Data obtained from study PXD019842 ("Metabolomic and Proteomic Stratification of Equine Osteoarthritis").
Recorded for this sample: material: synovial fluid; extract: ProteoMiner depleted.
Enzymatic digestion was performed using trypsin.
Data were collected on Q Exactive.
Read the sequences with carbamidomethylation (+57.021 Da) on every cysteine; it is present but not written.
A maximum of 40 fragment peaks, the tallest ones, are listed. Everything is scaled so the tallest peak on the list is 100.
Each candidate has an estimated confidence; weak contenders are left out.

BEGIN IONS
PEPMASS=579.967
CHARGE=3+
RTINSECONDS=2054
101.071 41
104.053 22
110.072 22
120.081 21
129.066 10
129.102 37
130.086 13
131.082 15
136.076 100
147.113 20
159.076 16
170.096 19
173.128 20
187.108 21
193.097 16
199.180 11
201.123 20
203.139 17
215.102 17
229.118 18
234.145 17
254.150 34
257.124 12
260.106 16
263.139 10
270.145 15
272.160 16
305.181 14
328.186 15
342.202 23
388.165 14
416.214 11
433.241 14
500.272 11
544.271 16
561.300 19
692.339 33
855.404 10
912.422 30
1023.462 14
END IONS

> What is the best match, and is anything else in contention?
ASLLDVVQGYMQQASK 99%

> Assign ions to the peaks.
imm(Q)	101.071
imm(M)	104.053
y1-H2O	129.102
y1-NH3	130.086
a2	131.082
imm(Y)	136.076
y1	147.113
b2	159.076
int SL-CO	173.128
int DV-CO	187.108
int SL	201.123
int DV	215.102
int LD	229.118
y2	234.145
b3-H2O	254.150
int QQ	257.124
int MQ	260.106
b3	272.160
y3	305.181
int LDV	328.186
int LLD	342.202
int MQQ	388.165
y4-NH3	416.214
y4	433.241
b5	500.272
y5-NH3	544.271
y5	561.300
y6	692.339
y7	855.404
y8	912.422
y9-NH3	1023.462